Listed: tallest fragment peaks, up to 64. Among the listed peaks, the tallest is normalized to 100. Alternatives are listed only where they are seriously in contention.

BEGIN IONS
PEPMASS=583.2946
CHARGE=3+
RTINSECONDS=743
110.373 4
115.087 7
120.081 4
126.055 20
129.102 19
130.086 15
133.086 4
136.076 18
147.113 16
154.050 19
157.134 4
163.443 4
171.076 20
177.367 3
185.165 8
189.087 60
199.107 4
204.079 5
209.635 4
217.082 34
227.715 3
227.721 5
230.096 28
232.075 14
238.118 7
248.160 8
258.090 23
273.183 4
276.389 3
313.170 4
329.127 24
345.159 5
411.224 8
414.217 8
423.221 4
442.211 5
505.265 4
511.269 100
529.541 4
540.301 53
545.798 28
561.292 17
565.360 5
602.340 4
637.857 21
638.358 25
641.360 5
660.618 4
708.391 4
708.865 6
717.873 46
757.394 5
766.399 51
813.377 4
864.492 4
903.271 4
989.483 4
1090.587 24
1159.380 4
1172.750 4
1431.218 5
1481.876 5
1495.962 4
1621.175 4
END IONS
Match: SEPC[+57.0215]ALPERPSLYTK
Match confidence: 99%
Modifications: carbamidomethylation on C4
Chemical formula: C76H122N20O25S
Calculated mass: 1746.8611 Da
Cleavages seen: 10 of 14
From protein: Prostate-specific antigen (KLK3, P07288)
Precursor neutral mass: 1746.862 Da
Order not fixed by the main ion series: S1-E2, P7-E8, P10-L12
Fragment assignments: 511.269 (y13+++), 189.087 (a2), 766.399 (y13++), 717.873 (y12++), 217.082 (b2), 545.798 (y9++), 230.096 (int PC[+57.0215]-CO), 638.358 (y11++ iso1), 329.127 (int PC[+57.0215]A), 1090.587 (y9), 258.090 (int PC[+57.0215]), 637.857 (y11++), 129.102 (y1-H2O), 136.076 (Y immonium), 147.113 (y1), 130.086 (y1-NH3), 232.075 (int C[+57.0215]A), 248.160 (y2), 411.224 (y3), 708.865 (y12-H2O++), 442.211 (int PC[+57.0215]AL), 345.159 (int C[+57.0215]AL), 204.079 (int C[+57.0215]A-CO), 757.394 (y13-H2O++), 864.492 (y7), 708.391 (y6), 602.340 (y10++)

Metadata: Material from Homo sapiens was analysed. Spectra were acquired by HCD fragmentation.